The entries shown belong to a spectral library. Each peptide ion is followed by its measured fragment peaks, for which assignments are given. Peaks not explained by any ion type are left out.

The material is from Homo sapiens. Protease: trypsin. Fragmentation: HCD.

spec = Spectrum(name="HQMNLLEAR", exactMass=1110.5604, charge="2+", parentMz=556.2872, m_z=[101.071, 110.072, 175.118, 228.134, 246.155, 248.113, 249.097, 266.125, 341.217, 375.198, 379.153, 478.751, 488.282, 601.366, 715.411, 846.449, 957.479, 974.508], y=[11, 100, 11, 8, 26, 5, 21, 23, 5, 2, 4, 6, 9, 3, 12, 43, 4, 33], assignment=["Imm-Q", "Imm-H", "y1", "internal NL", "y2", "b2-H2O", "b2-NH3", "b2", "internal NLL", "y3", "b3-H2O", "y8-H2O 2+", "y4", "y5", "y6", "y7", "y8-NH3", "y8"])
Estimated probability: 99%

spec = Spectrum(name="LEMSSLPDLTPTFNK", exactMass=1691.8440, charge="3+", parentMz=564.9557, m_z=[102.055, 104.053, 120.081, 129.102, 130.086, 147.113, 171.112, 181.097, 185.092, 199.109, 201.123, 213.087, 215.139, 219.080, 243.134, 244.132, 261.156, 303.665, 326.171, 391.198, 408.224, 427.219, 460.217, 461.204, 509.272, 516.771, 588.317, 589.302, 606.324, 643.313, 661.322, 707.372, 820.459, 1014.532, 1032.537], y=[11, 14, 52, 46, 8, 17, 9, 13, 12, 11, 8, 62, 49, 8, 56, 12, 25, 27, 27, 7, 26, 13, 12, 12, 19, 8, 11, 9, 100, 13, 10, 24, 9, 7, 13], assignment=["Imm-E", "Imm-M", "Imm-F", "y1-H2O", "y1-NH3", "y1", "internal TP-CO", "internal TP-H2O", "internal PD-CO", "internal TP", "internal SL", "internal PD", "a2", "internal MS", "b2", "y2-NH3", "y2", "y5 2+", "internal LPD", "y3-NH3", "y3", "internal PDLT", "internal PTFN", "b4", "y4", "y9 2+", "y5-H2O", "y5-NH3", "y5", "b6-H2O", "b6", "y6", "y7", "y9-H2O", "y9"])
Estimated probability: 99%

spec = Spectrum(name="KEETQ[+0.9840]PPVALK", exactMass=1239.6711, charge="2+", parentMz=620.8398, m_z=[129.102, 130.086, 147.112, 195.112, 240.133, 258.144, 260.195, 294.179, 331.232, 357.666, 365.217, 387.183, 406.195, 478.303, 527.352, 599.262, 612.330, 617.274, 624.404, 714.329, 753.445, 854.499, 910.452, 965.521, 981.484, 983.537, 1094.567, 1112.578], y=[86, 23, 38, 8, 28, 11, 24, 11, 19, 8, 15, 9, 9, 11, 11, 9, 15, 21, 100, 14, 7, 20, 13, 9, 35, 35, 18, 34], assignment=["y1-H2O", "y1-NH3", "y1", "internal PP", "b2-H2O", "b2", "y2", "internal PPV", "y3", "b6 2+", "internal PPVA", "b3", "b7 2+", "internal PPVAL", "y5", "b5-H2O", "precursor-NH3 2+", "b5", "y6", "b6", "y7", "y8", "b8", "y9-H2O", "b9", "y9", "b10", "y10"])
Estimated probability: 99%

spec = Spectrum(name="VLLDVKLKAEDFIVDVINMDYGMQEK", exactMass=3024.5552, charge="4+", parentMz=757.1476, m_z=[120.081, 129.103, 130.087, 136.076, 147.113, 185.165, 187.108, 213.160, 215.103, 218.096, 228.135, 246.091, 247.074, 258.109, 258.145, 263.103, 276.156, 314.173, 317.126, 326.245, 328.187, 336.120, 342.204, 361.117, 386.204, 387.187, 404.215, 427.256, 441.272, 512.347, 535.256, 540.340, 592.277, 686.403, 686.900, 742.941, 755.341, 781.519, 849.990, 850.490, 870.367, 899.522, 900.025, 1001.408, 1098.422, 1115.450, 1371.790, 1372.798], y=[9, 22, 9, 45, 12, 85, 14, 80, 14, 13, 18, 19, 8, 12, 19, 9, 15, 11, 8, 10, 15, 9, 9, 11, 22, 29, 13, 17, 27, 7, 22, 18, 100, 10, 11, 12, 86, 13, 48, 55, 70, 8, 11, 29, 12, 32, 8, 9], assignment=["Imm-F", "y1-H2O", "y1-NH3", "Imm-Y", "y1", "a2", "internal DV-CO", "b2", "internal DV", "internal NM-CO", "internal IN", "internal NM", "internal MD", "internal QE", "y2-H2O", "internal DF", "y2", "internal VDV", "internal GMQ", "b3", "internal LDV", "internal DYG", "internal LLD", "internal NMD", "y3-H2O", "y3-NH3", "y3", "internal IVDV", "b4", "a5", "y4", "b5", "y5", "b12 2+", "b12 2+ isotope", "b13 2+", "y6", "b7", "b15 2+", "b15 2+ isotope", "y7", "b16 2+", "b16 2+ isotope", "y8", "y9-NH3", "y9", "b12", "b12 isotope"])
Estimated probability: 99%

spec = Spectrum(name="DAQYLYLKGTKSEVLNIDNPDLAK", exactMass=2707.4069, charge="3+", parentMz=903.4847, m_z=[129.104, 130.087, 136.077, 147.114, 159.078, 187.073, 200.105, 200.141, 213.089, 217.084, 218.152, 228.136, 249.162, 264.137, 277.157, 292.131, 297.123, 315.133, 326.174, 331.237, 397.212, 415.269, 440.222, 450.201, 478.198, 543.319, 591.283, 640.337, 657.363, 754.345, 772.390, 867.437, 885.476, 921.507, 982.495, 999.520, 1059.586, 1060.089, 1112.604, 1116.126, 1116.626, 1211.674, 1427.754], y=[52, 13, 32, 18, 55, 57, 13, 12, 24, 9, 20, 14, 33, 9, 29, 9, 14, 100, 20, 41, 14, 10, 25, 13, 71, 83, 35, 12, 73, 23, 68, 12, 46, 16, 13, 88, 16, 29, 54, 9, 15, 16, 14], assignment=["y1-H2O", "y1-NH3", "Imm-Y", "y1", "a2", "b2", "internal AQ", "y2-H2O", "internal PD", "internal SE", "y2", "internal LN", "internal YL-CO", "internal QY-CO", "internal YL", "internal QY", "b3-H2O", "b3", "internal PDL", "y3", "internal PDLA", "internal KGTK", "internal YLY", "a4", "b4", "y5", "b5", "y6-NH3", "y6", "b6", "y7", "b7", "y8", "y17 2+", "y9-NH3", "y9", "y19 2+", "y19 2+ isotope", "y10", "y20 2+", "y20 2+ isotope", "y11", "y13"])
Estimated probability: 99%